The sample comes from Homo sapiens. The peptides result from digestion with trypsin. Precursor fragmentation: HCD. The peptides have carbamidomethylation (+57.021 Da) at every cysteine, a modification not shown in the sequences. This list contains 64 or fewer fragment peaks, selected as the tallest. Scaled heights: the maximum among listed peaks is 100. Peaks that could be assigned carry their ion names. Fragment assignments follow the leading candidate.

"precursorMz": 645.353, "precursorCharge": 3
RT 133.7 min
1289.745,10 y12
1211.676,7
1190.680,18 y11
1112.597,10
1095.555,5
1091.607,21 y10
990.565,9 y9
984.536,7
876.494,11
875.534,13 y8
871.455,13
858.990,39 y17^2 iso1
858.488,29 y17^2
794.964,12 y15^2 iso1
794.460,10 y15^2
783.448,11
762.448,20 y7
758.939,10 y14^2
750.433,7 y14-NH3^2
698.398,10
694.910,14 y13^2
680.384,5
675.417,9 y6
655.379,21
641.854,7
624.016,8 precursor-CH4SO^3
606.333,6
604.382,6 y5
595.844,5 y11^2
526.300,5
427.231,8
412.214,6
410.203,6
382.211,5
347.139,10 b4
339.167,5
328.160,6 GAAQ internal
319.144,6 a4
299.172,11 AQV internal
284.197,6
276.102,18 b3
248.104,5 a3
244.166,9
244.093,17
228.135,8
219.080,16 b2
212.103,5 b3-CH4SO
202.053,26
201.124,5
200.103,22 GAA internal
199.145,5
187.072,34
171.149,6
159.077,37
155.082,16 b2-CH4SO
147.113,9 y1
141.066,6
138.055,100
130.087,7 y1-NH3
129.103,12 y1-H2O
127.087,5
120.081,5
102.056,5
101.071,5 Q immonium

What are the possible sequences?
AM[Oxidation]GAAQVVVTDLSATRLSK
Probability correct: 0.99

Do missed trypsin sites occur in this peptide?
Cleavage did not occur after R16; the total is 1.

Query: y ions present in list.
y1, y5, y6, y7, y8, y9, y10, y11, y12, y13, y14, y15 and y17.

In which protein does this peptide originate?
Sorbitol dehydrogenase (SORD, Q00796), residues 194 to 212.

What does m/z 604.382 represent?
m/z 604.382 is assigned as y5, that is, the last 5 residues (TRLSK), charge 1+.